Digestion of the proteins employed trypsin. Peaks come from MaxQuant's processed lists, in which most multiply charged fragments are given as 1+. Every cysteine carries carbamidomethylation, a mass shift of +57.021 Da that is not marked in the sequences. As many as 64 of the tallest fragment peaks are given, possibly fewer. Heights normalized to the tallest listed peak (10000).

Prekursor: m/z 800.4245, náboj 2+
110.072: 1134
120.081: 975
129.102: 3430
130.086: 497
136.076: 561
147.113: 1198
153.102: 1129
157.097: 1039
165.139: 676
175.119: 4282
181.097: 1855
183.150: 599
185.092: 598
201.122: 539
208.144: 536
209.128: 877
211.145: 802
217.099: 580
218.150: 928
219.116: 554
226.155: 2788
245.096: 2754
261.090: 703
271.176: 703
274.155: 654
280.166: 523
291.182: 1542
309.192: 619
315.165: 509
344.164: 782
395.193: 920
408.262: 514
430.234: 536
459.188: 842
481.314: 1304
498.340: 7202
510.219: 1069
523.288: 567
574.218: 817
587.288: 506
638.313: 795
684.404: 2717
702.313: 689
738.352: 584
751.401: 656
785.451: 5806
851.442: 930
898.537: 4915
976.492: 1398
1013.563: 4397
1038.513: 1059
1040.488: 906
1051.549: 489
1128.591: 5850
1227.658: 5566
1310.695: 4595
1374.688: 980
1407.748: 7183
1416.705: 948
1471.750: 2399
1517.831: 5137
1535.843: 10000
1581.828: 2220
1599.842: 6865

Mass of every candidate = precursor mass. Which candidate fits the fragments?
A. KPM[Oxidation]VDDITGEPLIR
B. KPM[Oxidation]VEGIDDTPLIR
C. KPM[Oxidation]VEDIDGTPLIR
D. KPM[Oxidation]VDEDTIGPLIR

A, which is KPM[Oxidation]VDDITGEPLIR. Per candidate, the matched b and y ions number 13 for A, 7 for B, 7 for C and 9 for D.

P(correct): 99%
Marked peaks:
175.119  y1
498.340  y4
684.404  y6
785.451  y7
898.537  y8
1013.563  y9
1128.591  y10
1227.658  y11
1374.688  y12
1471.750  y13
226.155  b2
587.288  b5
702.313  b6
271.176  y2-NH3
481.314  y4-NH3
1310.695  y12-CH4SO
1407.748  y13-CH4SO
208.144  b2-H2O
209.128  b2-NH3
309.192  b3-CH4SO
408.262  b4-CH4SO
523.288  b5-CH4SO
638.313  b6-CH4SO
751.401  b7-CH4SO
1038.513  b10-CH4SO
1599.842  precursor
183.150  int. PL-CO
211.145  int. PL
217.099  int. PM[Oxidation]-CO
245.096  int. PM[Oxidation]
344.164  int. PM[Oxidation]V
459.188  int. PM[Oxidation]VD
574.218  int. PM[Oxidation]VDD